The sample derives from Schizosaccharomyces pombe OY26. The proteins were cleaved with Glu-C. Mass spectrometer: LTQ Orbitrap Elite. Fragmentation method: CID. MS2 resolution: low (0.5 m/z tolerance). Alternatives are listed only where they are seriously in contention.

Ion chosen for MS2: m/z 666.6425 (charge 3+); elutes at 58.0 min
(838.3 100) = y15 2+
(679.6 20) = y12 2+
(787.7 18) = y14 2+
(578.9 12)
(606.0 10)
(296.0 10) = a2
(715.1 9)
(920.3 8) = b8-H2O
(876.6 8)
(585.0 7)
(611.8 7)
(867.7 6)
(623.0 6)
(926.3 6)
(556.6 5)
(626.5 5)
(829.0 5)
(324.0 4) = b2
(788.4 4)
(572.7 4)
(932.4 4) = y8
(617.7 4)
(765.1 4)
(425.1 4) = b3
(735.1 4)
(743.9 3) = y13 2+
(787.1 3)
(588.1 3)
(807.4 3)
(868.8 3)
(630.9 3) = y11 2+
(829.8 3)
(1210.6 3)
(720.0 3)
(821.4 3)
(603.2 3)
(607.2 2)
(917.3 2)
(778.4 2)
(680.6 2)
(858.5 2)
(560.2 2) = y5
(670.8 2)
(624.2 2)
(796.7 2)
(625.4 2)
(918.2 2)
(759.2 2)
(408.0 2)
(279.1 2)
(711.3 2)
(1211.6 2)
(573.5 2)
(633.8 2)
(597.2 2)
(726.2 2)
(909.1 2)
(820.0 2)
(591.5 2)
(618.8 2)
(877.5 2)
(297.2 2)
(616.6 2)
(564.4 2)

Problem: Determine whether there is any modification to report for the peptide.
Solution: The answer is yes: carbamidomethylation on C1.

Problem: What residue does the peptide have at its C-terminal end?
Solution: E = glutamate.

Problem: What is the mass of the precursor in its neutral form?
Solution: Take the m/z, subtract 1.00728, multiply what remains by 3, and you get 1996.906 Da.

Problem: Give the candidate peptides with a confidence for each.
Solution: C[Carbamidomethyl]YTSEPSLKSREPTDVE (very strong)

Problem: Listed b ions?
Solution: b2 and b3.